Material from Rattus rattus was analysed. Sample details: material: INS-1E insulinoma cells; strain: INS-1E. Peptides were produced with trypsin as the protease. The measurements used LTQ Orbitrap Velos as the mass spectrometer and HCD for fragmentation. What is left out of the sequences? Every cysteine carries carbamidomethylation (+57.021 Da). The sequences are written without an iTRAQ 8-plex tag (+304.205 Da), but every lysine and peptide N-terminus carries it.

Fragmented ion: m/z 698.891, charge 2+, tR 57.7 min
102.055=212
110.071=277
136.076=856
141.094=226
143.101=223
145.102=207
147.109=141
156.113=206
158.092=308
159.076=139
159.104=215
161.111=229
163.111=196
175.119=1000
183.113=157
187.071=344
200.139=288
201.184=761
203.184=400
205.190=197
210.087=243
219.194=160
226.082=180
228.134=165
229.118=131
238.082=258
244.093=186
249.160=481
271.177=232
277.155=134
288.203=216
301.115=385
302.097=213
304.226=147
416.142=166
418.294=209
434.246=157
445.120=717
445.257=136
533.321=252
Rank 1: LDGENIYIR
Certainty: near certain, 99%
Also possible: none found
Modified residues: only the fixed ones | Formula: C55[13C]7H101N16[15N]O19 | Monoisotopic mass: 1395.7665 Da | Cleavages seen: 4 of 8 | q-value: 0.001 | Protein: Protein 4.1 (Epb41, A6ISR5) | Residues: 665-673 | Neutral mass: 1395.767 Da
Labelled peaks: y1 at 175.119; imm. Y at 136.076; int. GEN at 301.115; y1-NH3 at 158.092; b2 at 533.321; y2-NH3 at 271.177; y2 at 288.203; int. DGE at 302.097; imm. E at 102.055; b1 at 418.294; int. DGEN at 416.142; y3-NH3 at 434.246